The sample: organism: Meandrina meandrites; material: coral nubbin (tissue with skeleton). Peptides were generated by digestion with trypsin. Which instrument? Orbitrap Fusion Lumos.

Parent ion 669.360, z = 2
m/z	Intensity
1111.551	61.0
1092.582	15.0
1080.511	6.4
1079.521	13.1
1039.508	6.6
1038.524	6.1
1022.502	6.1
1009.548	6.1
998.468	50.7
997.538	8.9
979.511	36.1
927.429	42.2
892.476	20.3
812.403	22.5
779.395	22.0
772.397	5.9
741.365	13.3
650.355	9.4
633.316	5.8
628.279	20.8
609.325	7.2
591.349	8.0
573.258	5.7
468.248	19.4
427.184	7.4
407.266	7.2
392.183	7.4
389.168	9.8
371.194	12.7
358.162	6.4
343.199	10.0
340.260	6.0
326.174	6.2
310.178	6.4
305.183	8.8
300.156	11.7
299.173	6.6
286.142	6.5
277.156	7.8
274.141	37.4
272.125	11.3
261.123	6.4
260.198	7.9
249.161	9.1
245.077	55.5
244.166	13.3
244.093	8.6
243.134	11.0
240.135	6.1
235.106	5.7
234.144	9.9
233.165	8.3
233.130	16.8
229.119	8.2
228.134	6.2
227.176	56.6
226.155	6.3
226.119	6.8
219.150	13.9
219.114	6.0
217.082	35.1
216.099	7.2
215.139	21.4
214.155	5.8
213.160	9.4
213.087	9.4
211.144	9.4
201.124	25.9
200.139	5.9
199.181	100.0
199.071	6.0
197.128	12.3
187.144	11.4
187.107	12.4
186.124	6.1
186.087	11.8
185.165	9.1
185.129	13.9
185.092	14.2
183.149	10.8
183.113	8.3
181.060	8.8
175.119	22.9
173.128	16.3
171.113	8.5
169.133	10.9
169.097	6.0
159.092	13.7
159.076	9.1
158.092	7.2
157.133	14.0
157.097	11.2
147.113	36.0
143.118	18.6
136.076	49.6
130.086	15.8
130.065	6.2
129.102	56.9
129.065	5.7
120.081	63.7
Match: LILADALC[+57.0215]YASK
Match probability: 0.99
Mods: carbamidomethylation on C8 | Molecular formula: C60H100N14O18S | Monoisotopic mass: 1336.7061 Da | Observed mass: 1336.705 Da | Order not shown by the fragments: none
Ion assignments:
| m/z | ion |
|---|---|
| 129.102 | y1-H2O+ |
| 130.086 | y1-NH3+ |
| 136.076 | immonium Y |
| 147.113 | y1+ |
| 199.181 | a2+ |
| 227.176 | b2+ |
| 234.144 | y2+ |
| 300.156 | internal-LAD |
| 305.183 | y3+ |
| 340.260 | b3+ |
| 371.194 | internal-LADA |
| 468.248 | y4+ |
| 628.279 | y5+ |
| 741.365 | y6+ |
| 812.403 | y7+ |
| 927.429 | y8+ |
| 998.468 | y9+ |
| 1111.551 | y10+ |